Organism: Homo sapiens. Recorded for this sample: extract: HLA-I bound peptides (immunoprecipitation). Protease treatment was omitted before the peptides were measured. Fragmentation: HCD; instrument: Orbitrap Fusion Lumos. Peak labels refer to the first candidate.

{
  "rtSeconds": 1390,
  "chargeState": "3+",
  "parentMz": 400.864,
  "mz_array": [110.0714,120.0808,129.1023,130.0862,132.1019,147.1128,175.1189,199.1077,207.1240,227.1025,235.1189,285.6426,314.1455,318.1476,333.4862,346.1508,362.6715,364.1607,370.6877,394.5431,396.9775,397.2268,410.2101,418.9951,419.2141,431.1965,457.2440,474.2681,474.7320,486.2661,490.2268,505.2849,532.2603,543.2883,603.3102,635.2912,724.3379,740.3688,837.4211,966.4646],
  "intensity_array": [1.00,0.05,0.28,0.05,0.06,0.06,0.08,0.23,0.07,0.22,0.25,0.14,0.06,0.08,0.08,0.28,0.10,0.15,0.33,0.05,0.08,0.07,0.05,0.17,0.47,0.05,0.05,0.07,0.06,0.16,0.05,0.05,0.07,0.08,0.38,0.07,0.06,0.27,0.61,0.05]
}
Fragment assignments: 132.1019: y(1) +L | 474.2681: y(4) +RDA | 603.3102: y(5) +E | 740.3688: y(6) +H | 370.6877: y(6)²⁺ | 837.4211: y(7) +P | 419.2141: y(7)²⁺ | 966.4646: y(8) +E | 532.2603: y(9)²⁺ +P | 235.1189: b(2) +HP | 364.1607: b(3) +E | 457.2440: y(4)-NH3 | 410.2101: y(7)-H2O²⁺ | 474.7320: y(8)-H2O²⁺ | 346.1508: b(3)-H2O | 207.1240: a(2) | 199.1077: PE-CO internal | 227.1025: PE internal | 635.2912: PHERD internal | 110.0714: imm. H
Suggested sequence: HPEPHERDAL (prob. 99%)
Calculated monoisotopic mass: 1199.5683 Da
Source protein: Transmembrane protein 94 (TMEM94, Q12767)
Measured neutral mass: 1199.570 Da
Stretches of unproven order: R7-A9